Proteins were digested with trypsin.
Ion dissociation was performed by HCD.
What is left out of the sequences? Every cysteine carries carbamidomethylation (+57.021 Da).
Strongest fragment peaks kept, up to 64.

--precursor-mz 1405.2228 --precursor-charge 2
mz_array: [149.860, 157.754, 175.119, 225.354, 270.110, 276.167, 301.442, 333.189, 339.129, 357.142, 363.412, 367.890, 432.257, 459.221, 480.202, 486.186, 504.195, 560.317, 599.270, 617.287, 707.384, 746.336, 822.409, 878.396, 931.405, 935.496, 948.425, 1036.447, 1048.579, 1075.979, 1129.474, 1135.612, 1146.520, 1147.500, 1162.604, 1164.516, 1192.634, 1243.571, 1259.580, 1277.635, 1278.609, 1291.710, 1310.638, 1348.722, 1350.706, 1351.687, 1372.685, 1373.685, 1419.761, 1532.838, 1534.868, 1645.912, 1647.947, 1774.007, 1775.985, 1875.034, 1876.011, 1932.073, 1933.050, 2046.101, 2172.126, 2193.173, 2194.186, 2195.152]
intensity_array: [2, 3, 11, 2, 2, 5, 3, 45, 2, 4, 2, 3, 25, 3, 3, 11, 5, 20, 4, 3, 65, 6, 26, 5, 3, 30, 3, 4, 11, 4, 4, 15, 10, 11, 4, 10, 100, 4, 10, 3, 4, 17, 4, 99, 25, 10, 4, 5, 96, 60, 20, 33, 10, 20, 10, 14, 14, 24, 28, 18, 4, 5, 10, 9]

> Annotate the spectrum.
175.119  y1
276.167  y2
333.189  y3
432.257  y4
560.317  y5
599.270  b6-H2O
707.384  y6
746.336  b7-H2O
822.409  y7
878.396  b8
935.496  y8
1048.579  y9
1135.612  y10
1147.500  b11-NH3
1164.516  b11
1192.634  y11
1291.710  y12
1348.722  y13
1372.685  b13-H2O
1373.685  b13-H2O isotope
1419.761  y14
1532.838  y15
1875.034  y18
1932.073  y19
2046.101  y20
2193.173  y21
2194.186  y21 isotope

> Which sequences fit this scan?
#1 ISEGTEFNGTQLLAGVGSILDFQVGTR (confidence 99%)